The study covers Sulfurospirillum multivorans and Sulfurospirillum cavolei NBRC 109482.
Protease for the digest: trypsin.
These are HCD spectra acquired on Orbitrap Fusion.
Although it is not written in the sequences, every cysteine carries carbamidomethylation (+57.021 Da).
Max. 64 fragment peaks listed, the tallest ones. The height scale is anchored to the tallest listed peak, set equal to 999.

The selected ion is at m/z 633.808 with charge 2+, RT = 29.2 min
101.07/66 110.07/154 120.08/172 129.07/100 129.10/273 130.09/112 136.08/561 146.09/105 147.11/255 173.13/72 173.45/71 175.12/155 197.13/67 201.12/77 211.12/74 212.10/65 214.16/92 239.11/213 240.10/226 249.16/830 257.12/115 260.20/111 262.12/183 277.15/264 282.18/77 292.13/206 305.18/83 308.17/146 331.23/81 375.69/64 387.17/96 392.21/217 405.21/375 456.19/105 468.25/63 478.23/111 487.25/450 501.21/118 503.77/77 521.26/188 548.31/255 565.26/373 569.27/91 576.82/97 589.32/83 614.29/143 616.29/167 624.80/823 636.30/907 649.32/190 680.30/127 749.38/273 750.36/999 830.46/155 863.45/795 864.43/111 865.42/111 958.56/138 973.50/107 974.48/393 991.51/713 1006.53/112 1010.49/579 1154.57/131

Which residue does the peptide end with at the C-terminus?
R (arginine).

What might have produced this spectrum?
QQFNIASSSER
Estimated confidence: 0.99

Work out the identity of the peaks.
a_1: 101.07
imm(F): 120.08
y_1: 175.12
b_2-H2O: 239.11
b_2-NH3: 240.10
b_2: 257.12
b_3-NH3: 387.17
y_4: 478.23
b_4-NH3: 501.21
y_5: 565.26
b_5-NH3: 614.29
p-H2O²⁺: 624.80
y_6: 636.30
y_7: 749.38
y_9: 1010.49
Likely also present: LYQITQESGTK (2+, m/z 634.33): y_1 147.11, b_2 277.15, y_3 305.18, y_4 392.21, b_3 405.21, y_5 521.26, y_6 649.32, y_7 750.36, y_8 863.45, y_9 991.51, y_10 1154.57